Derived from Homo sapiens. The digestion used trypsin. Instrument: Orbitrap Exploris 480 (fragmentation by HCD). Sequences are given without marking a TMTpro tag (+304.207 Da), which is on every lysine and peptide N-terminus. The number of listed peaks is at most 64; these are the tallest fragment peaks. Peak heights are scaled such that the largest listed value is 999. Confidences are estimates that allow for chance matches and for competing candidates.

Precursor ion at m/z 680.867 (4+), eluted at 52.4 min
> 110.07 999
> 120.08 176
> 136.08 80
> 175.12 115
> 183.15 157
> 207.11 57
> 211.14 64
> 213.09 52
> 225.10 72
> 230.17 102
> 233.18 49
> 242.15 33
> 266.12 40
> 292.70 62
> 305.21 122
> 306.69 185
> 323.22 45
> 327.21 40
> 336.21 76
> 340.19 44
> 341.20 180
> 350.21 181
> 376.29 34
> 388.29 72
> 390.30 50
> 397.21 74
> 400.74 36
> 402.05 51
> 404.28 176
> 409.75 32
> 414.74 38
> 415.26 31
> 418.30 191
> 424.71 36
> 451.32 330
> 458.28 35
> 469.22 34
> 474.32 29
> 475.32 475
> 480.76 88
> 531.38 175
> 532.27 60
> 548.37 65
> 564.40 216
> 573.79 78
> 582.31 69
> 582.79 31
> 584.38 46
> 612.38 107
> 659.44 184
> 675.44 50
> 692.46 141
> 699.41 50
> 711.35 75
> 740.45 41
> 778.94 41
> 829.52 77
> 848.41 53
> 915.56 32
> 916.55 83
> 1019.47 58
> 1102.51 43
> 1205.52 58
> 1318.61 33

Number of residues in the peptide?
The peptide has 19 residues.

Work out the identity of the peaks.
451.32 = y1, 564.40 = y2, 692.46 = y3, 829.52 = y4, 415.26 = y4^2, 916.55 = y5, 778.94 = y11^2, 404.28 = b1, 475.32 = b2, 612.38 = b3, 306.69 = b3^2, 699.41 = b4, 350.21 = b4^2, 480.76 = b6^2, 532.27 = b7^2, 582.79 = b8^2, 675.44 = y3-17, 341.20 = b4-18^2, 414.74 = b5-18^2, 573.79 = b8-18^2, 376.29 = a1, 584.38 = a3, 183.15 = int(PI-28), 211.14 = int(PI), 225.10 = int(HS), 242.15 = int(QL), 266.12 = int(HQ), 340.19 = int(PIE), 397.21 = int(PIEG), 469.22 = int(MLSH), 110.07 = H immonium, 120.08 = F immonium, 305.21 = tag ion

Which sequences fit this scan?
VAHSFNCTPIEGMLSHQLK
Chance of being right: 99%

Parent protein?
Proliferation-associated protein 2G4 (PA2G4, Q9UQ80), residues 173 to 191.

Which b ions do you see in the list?
b1, b2, b3, b4, b6, b7 and b8.